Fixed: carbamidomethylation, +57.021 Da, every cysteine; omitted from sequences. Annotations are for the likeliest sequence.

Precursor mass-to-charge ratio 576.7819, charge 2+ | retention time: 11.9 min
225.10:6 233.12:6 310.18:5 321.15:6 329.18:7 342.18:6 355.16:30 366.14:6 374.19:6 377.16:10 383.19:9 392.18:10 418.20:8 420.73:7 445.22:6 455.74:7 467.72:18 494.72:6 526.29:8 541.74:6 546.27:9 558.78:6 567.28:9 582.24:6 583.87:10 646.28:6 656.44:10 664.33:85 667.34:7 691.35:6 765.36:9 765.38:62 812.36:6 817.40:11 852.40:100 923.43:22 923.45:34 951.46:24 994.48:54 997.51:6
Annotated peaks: 310.18 is y2 | 567.28 is y4 | 664.33 is y5 | 765.38 is y6 | 383.19 is y6++ | 852.40 is y7 | 923.45 is y8 | 994.48 is y9 | 374.19 is y6-H2O++ | 355.16 is internal PQE
Best hit: SAAASTPQEYK
ID confidence: very strong, 99%
Other candidates: none
Mods: none | Chemical formula: C49H77N13O19 | Monoisotopic mass: 1151.5459 Da | Mass error: +2.9 ppm | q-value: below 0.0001 | From protein: Pentapeptide repeat protein (CCNA_02343, A0A0H3C8U2) | Protein positions: 2-12 | Measured neutral mass: 1151.549 Da

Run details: The sample was taken from Caulobacter vibrioides NA1000. Experimental condition: strain: NA1000; medium: PYE. The proteins had been digested by trypsin. Acquisition was done on timsTOF Pro.